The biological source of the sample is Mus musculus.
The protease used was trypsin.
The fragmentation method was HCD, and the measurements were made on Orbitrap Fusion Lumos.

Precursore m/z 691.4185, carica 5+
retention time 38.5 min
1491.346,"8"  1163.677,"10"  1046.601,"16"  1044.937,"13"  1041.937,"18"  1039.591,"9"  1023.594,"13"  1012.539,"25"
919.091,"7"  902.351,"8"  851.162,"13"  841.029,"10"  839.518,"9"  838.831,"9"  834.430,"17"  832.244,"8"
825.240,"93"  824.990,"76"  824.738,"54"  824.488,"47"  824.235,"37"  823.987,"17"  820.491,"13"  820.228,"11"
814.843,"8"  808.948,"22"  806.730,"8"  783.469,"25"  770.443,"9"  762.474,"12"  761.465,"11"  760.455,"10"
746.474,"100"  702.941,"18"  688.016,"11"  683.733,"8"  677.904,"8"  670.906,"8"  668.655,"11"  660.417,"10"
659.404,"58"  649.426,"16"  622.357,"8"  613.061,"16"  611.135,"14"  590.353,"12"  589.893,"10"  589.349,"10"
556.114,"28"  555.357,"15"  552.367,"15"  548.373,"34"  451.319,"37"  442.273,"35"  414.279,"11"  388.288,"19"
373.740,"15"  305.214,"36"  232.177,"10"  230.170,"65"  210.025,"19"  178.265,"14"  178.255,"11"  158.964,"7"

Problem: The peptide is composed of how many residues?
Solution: The peptide is 17 residues long.

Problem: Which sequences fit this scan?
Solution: {"(+304.21)-HLLDNDGK(+304.21)DK(+304.21)PEK(+304.21)PPTK(+304.21)": 0.99}

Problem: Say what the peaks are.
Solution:
- tag ion, 305.214
- y4²⁺, 373.740
- a1, 414.279
- b1, 442.273
- y1, 451.319
- y2, 552.367
- b2, 555.357
- y5²⁺, 589.893
- y8³⁺, 613.061
- y3, 649.426
- int(K(+304.21)PE), 659.404
- b10³⁺, 683.733
- parent-NH3⁵⁺, 688.016
- y7²⁺, 702.941
- y4, 746.474
- b4, 783.469
- b9²⁺, 808.948
- y8²⁺, 919.091
- b6, 1012.539

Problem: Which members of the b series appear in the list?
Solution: b1, b2, b4, b6, b9 and b10.